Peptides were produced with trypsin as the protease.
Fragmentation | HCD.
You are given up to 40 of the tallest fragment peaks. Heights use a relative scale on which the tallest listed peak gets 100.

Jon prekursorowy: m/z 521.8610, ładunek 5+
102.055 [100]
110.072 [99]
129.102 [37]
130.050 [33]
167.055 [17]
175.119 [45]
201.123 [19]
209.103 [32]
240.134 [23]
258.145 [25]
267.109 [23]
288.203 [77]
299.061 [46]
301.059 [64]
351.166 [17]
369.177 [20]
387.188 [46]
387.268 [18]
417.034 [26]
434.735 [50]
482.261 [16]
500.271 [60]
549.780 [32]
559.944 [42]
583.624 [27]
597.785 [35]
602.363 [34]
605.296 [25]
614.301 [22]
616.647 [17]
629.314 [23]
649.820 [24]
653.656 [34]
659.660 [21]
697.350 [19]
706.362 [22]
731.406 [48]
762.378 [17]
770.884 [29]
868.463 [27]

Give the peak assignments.
y(1) = 175.12; y(2) = 288.20; y(3) = 387.27; y(5) = 602.36; y(6) = 731.41; y(7) = 868.46; y(7)^2+ = 434.74; y(9)^2+ = 549.78; y(10)^2+ = 614.30; y(11)^2+ = 649.82; y(12)^2+ = 706.36; y(13)^2+ = 770.88; y(14)^3+ = 559.94; y(15)^3+ = 583.62; y(16)^3+ = 616.65; y(17)^3+ = 659.66; b(2) = 258.15; b(3) = 387.19; b(4) = 500.27; b(5) = 629.31; b(10)^2+ = 597.79; y(10)-H2O^2+ = 605.30; y(12)-H2O^2+ = 697.35; b(2)-H2O = 240.13; b(3)-H2O = 369.18; b(4)-H2O = 482.26; int(TV) = 201.12; int(AH) = 209.10; int(HE) = 267.11; imm. E = 102.06; imm. H = 110.07

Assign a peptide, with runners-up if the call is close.
- KEELEEVAHELAETEHENTVLR - 0.99

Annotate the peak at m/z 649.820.
The annotation at m/z 649.820 is y(11)^2+, which stands for the last 11 residues (AETEHENTVLR), charge 2+.

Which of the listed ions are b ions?
b2, b3, b4, b5 and b10.

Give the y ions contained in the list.
y1, y2, y3, y5, y6, y7, y9, y10, y11, y12, y13, y14, y15, y16 and y17.

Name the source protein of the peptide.
Outer dense fiber protein 2 (ODF2, Q5BJF6), residues 159 to 180.